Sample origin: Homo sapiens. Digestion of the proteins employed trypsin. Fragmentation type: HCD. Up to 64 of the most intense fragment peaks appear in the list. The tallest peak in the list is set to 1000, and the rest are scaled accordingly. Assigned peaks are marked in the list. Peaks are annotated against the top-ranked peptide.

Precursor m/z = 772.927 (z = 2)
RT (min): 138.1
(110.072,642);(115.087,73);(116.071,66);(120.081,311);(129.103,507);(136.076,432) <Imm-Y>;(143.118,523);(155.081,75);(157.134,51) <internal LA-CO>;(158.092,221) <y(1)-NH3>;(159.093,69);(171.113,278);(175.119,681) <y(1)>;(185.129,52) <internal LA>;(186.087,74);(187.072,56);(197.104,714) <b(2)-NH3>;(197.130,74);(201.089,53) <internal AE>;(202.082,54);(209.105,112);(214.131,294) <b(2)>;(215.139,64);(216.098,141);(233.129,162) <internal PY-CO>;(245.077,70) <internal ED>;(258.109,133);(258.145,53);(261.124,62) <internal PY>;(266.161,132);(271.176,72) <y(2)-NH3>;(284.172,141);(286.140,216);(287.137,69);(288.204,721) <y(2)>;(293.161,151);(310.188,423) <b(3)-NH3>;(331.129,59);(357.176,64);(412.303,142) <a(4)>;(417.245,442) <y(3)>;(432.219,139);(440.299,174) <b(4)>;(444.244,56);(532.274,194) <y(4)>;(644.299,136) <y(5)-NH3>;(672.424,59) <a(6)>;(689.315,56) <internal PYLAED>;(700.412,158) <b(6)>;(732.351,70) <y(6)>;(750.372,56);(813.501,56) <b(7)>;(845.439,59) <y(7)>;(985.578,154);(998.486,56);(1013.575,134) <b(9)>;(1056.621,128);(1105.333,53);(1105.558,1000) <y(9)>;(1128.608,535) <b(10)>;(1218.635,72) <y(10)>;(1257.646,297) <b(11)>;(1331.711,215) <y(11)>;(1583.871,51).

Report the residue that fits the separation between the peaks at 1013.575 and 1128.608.
gap=115.033; residue=aspartate (D); residue mass=115.027

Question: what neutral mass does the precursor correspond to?
1543.839 Da [(m/z − 1.00728) × 2].

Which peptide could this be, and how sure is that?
{"GRLLPYLAEDELR": "99%"}

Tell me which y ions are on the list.
y1, y2, y3, y4, y6, y7, y9, y10 and y11.

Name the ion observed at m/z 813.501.
m/z 813.501 corresponds to b(7), i.e. the first 7 residues (GRLLPYL), charge 1+.

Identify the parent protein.
Platelet glycoprotein Ib beta chain (GP1BB, P13224), residues 126 to 138.

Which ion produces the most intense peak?
That peak, m/z 1105.558, is y(9): the last 9 residues (PYLAEDELR), charge 1+.